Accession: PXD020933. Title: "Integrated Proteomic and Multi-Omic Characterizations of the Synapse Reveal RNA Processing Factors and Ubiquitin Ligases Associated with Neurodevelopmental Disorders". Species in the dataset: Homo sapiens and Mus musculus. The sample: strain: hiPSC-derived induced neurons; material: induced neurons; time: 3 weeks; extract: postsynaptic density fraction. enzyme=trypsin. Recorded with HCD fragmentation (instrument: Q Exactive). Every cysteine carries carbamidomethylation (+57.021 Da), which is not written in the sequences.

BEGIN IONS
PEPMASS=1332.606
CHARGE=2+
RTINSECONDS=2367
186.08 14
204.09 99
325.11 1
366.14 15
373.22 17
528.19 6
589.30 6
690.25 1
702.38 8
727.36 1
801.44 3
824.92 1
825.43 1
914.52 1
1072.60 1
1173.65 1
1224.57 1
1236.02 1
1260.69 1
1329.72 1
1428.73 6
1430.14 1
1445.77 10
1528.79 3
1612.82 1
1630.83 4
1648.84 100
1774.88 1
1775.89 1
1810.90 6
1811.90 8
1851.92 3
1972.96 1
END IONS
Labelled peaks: [(373.22, "y3+ +PTR"), (589.30, "y5+ +TD"), (702.38, "y6+ +I"), (801.44, "y7+ +V"), (914.52, "y8+ +L"), (1072.60, "y10+ +GT"), (1173.65, "y11+ +T"), (1260.69, "y12+ +S"), (727.36, "b8-NH3+"), (186.08, "HexNAc-H2O"), (204.09, "HexNAc"), (366.14, "HexHexNAc"), (528.19, "Hex2HexNAc"), (824.92, "Y1++"), (1445.77, "Y0+"), (1648.84, "Y1+"), (1851.92, "Y2+")]
Proposed sequence: AN(+1216.42)STGTLVITDPTR at M+2
How sure: good
Organism: Homo sapiens